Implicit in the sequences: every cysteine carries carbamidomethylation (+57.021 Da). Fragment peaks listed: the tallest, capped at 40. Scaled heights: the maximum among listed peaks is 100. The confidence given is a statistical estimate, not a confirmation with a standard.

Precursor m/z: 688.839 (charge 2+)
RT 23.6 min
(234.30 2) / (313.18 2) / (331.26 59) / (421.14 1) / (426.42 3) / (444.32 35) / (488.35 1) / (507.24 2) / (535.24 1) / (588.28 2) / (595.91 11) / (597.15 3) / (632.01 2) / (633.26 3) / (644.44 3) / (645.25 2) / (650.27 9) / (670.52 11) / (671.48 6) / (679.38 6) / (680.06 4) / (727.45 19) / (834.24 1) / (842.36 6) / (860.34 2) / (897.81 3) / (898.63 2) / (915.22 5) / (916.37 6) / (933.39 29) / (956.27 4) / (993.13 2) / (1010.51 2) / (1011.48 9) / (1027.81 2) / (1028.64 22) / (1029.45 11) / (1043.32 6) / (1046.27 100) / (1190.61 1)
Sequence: GEFSNDPSVIPSK
Assignment confidence: very strong, 99%
Intensity explained: 80%; Source protein: 4-hydroxy-3-methylbut-2-enyl diphosphate reductase (ispH, A0A136WDG3); Species: Anaerotignum neopropionicum
Peak annotations: 234.30 (y2) | 331.26 (y3) | 444.32 (y4) | 727.45 (y7) | 842.36 (y8) | 595.91 (y11++) | 421.14 (b4) | 535.24 (b5) | 650.27 (b6) | 834.24 (b8) | 933.39 (b9) | 1046.27 (b10) | 426.42 (y4-H2O) | 633.26 (b6-NH3) | 915.22 (b9-H2O) | 916.37 (b9-NH3) | 1028.64 (b10-H2O) | 507.24 (a5) | 680.06 (precursor-H2O++)

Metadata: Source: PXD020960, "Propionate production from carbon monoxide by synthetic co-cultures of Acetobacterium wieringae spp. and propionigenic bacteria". The study's record names Acetobacterium wieringae and Anaerotignum neopropionicum DSM 3847. Sample conditions: strain: Acetobacterium wieringae strain JM + Anaerotignum neopropionicum DSM 3847; material: cell pellet; treatment: carbon monoxide with 20 mM acetate; medium: basal medium with 1 mM formate, 0.1 g/L yeast extract, 20 mM acetate, CO/N2/CO2 (50:30:20) headspace; time: day 15; extract: SDS lysate, in-gel trypsin digest; fraction: gel slice 2. Proteins were digested with trypsin. Peptides were fragmented with CID and the spectra were recorded on LTQ Orbitrap. MS2 resolution: low (0.5 m/z tolerance).